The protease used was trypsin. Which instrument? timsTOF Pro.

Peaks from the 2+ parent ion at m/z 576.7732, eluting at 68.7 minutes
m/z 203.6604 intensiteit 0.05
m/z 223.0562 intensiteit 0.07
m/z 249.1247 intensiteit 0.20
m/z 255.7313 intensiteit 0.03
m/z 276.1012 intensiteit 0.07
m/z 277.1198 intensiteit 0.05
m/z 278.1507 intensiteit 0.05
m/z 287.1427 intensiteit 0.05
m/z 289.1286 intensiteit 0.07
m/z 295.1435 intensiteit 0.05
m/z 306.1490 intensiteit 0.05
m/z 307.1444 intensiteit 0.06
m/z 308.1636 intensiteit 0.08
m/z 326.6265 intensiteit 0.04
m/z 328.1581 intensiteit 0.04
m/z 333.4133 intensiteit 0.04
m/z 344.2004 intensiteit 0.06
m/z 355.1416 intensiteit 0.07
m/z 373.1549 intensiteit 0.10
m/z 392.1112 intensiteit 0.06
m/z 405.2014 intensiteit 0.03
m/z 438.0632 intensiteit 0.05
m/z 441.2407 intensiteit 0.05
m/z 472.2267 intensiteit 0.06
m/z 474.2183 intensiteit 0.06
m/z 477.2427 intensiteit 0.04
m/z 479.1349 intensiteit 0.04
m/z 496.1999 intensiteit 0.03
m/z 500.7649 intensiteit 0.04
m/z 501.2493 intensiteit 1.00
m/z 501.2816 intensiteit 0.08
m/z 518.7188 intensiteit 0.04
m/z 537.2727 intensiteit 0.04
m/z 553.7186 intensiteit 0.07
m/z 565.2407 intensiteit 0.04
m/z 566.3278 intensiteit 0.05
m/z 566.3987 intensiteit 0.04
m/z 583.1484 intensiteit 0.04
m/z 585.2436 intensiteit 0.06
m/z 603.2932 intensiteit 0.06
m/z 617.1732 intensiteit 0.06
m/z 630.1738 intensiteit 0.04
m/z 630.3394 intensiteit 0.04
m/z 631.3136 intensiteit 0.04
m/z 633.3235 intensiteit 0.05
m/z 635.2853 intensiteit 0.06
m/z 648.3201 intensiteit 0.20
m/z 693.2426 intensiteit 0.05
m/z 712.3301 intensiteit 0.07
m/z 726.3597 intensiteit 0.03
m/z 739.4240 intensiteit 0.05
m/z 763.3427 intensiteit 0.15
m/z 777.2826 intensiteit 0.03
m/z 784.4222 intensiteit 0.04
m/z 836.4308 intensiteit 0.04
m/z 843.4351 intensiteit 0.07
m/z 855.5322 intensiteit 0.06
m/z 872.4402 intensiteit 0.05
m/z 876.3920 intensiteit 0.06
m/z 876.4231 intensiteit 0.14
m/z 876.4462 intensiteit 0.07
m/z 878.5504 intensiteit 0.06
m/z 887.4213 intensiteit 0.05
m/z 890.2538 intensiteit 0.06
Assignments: 249.12 = a2 | 277.12 = b2 | 307.14 = y2 | 355.14 = PPC[Carbamidomethyl] internal | 501.25 = y4 | 648.32 = y5 | 763.34 = y6 | 876.42 = y7
Likeliest peptide: FELDFPPC[Carbamidomethyl]K
Assignment confidence: 99%
Modifications: carbamidomethylation on C8 | Molecular formula: C54H77N11O15S | Mass error: -0.2 ppm | Explained intensity: 39% | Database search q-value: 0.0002 | Protein: Vitellogenin 3, phosvitinless (vtg3, A0A8D0AVN1) | Observed mass: 1151.532 Da | Order taken from the database: F1-E2, C8-K9